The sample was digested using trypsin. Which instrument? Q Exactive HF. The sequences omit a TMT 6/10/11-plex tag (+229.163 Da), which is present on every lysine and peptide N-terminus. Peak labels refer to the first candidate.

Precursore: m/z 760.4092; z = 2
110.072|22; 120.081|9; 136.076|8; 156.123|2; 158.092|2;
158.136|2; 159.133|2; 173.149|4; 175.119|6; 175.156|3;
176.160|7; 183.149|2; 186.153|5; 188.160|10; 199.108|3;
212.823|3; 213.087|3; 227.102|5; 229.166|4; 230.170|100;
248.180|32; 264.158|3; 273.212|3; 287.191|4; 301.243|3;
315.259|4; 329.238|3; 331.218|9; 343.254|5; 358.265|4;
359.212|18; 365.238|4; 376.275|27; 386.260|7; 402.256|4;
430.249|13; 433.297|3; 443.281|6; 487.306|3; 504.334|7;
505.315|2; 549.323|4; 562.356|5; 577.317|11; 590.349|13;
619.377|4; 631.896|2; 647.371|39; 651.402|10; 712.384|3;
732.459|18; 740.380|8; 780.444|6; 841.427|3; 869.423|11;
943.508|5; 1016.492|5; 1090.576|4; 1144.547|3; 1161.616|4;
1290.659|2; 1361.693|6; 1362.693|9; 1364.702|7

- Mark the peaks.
  * 376.275 = y_1+
* 504.334 = y_2+
* 651.402 = y_3+
* 780.444 = y_4+
* 943.508 = y_5+
* 1090.576 = y_6+
* 1161.616 = y_7+
* 359.212 = b_1+
* 430.249 = b_2+
* 577.317 = b_3+
* 740.380 = b_4+
* 869.423 = b_5+
* 1016.492 = b_6+
* 1144.547 = b_7+
* 358.265 = y_1-H2O+
* 487.306 = y_2-NH3+
* 331.218 = a_1+
* 402.256 = a_2+
* 549.323 = a_3+
* 712.384 = a_4+
* 841.427 = a_5+
* 120.081 = F immonium
* 136.076 = Y immonium
* 230.170 = intact tag

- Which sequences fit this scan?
  EAFYEFQK - 0.99

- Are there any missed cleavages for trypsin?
  No missed sites.

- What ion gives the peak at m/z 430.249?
  m/z 430.249 corresponds to b_2+, i.e. the first 2 residues (EA), charge 1+.